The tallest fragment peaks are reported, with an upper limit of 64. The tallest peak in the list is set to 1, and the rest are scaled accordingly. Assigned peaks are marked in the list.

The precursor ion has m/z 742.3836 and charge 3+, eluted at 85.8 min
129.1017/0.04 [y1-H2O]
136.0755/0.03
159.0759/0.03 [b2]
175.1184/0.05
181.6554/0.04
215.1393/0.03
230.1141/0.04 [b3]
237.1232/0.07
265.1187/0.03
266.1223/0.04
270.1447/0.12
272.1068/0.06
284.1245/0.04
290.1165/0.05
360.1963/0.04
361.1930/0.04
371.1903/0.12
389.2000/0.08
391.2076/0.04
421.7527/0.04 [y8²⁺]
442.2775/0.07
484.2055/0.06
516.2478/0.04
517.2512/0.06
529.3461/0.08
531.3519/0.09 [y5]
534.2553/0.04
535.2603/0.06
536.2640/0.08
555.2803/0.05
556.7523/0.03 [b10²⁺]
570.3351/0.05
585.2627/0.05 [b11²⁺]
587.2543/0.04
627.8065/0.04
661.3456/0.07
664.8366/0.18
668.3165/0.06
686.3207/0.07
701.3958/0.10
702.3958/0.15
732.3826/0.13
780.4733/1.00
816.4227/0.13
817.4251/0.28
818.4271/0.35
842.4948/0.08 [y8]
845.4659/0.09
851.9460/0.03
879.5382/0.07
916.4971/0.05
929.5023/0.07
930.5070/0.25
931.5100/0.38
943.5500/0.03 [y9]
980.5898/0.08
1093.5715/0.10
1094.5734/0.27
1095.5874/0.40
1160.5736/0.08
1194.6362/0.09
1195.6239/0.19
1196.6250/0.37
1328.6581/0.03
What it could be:
* TGAFFAHQHDGITPDVVTLAK 90%
Modified residues: none | Molecular formula: C101H153N27O30 | Calculated monoisotopic mass: 2224.1277 Da | Bond coverage: 7 of 20 | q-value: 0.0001 | Protein match: Acetylornithine aminotransferase (argD, P9WPZ7) | Location: 233-253 | Neutral mass: 2224.129 Da
Probably co-isolated: GVPADEALAMGLANR [z=2] - 175.1184 y1; 661.3456 y6; 732.3826 y7; 845.4659 y8; 1160.5736 y11; 1328.6581 y13

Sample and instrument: The origin of the sample is Mycobacterium tuberculosis H37Rv. Proteolysis was carried out with trypsin. The instrument used was Orbitrap Eclipse.